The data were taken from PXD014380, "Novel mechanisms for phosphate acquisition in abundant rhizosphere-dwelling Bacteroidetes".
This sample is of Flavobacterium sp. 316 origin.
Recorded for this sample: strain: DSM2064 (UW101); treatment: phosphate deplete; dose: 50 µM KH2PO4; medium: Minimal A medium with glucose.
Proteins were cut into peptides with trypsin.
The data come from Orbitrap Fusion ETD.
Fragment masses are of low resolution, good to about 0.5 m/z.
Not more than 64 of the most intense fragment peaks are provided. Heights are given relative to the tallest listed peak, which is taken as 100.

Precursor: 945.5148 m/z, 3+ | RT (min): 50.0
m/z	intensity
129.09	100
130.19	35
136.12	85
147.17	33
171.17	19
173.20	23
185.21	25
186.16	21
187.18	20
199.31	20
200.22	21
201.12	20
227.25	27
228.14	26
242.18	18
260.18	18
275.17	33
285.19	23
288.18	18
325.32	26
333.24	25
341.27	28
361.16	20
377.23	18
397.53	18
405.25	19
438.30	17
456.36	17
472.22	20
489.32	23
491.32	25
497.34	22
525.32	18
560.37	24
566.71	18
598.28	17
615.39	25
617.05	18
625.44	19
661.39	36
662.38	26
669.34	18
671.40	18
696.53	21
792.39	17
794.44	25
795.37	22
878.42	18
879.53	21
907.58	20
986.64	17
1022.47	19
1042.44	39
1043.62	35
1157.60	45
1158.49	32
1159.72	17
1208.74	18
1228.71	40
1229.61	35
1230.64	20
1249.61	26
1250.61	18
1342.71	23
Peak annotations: 129.09 is y1-H2O or b3++, 136.12 is immonium Y, 147.17 is y1, 200.22 is b2, 275.17 is y2, 489.32 is y4, 560.37 is y5, 661.39 is y6, 671.40 is y13++, 794.44 is b7, 878.42 is y17++, 879.53 is a8 or y25+++, 1022.47 is b9, 1042.44 is y10, 1157.60 is y11, 1158.49 is y11 isotope, 1228.71 is y12, 1229.61 is y12 isotope, 1249.61 is b12-H2O
Best candidate: AKGFQYVLDGSTLLLADGPNITADVKK (high, 99%)
Modified residues: none
Molecular formula: C128H208N32O40
Calculated monoisotopic mass: 2833.5226 Da
Intensity explained: 41%
Cleavages seen: 13 of 26
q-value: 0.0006
Precursor neutral mass: 2833.523 Da
Order taken from the database: A1-K2, G3-V7, L8-D9, S11-L14, G18-I21, D24-V25